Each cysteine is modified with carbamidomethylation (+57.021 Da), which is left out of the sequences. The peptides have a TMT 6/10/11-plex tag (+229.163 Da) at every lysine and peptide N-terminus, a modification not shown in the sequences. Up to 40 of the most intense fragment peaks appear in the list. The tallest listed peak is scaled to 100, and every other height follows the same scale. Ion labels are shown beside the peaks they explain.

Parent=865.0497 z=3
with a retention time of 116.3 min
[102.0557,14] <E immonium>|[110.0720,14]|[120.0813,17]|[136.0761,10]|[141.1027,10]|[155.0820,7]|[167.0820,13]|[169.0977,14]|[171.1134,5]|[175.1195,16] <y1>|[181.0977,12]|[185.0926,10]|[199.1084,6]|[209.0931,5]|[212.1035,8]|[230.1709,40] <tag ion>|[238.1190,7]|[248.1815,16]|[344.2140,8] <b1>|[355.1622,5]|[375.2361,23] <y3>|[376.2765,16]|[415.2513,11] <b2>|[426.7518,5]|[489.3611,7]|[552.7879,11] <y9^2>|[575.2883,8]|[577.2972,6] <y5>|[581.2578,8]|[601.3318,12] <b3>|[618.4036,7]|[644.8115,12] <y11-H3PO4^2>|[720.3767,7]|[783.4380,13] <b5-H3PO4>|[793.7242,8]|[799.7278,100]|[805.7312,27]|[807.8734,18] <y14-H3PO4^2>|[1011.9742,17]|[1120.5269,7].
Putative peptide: NAWLS(ph)PNDS(ph)DRELESDLSR
Estimated confidence: confident
Mods: phosphorylation on S5 and phosphorylation on S9; Calculated mass: 2592.1097 Da; Precursor error: +6.8 ppm; Intensity explained: 33%; Cleavages seen: 7 of 18; Neutral mass: 2592.127 Da

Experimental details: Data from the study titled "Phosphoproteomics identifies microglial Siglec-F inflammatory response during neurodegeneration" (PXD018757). Origin (species): Mus musculus. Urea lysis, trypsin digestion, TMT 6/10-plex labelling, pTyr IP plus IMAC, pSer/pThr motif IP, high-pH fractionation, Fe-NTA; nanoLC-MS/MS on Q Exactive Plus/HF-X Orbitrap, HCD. Recorded for this sample: method: TMT labelled, phosphopeptide enrichment, LC-MS/MS. The peptides result from digestion with trypsin. Precursors were fragmented using HCD.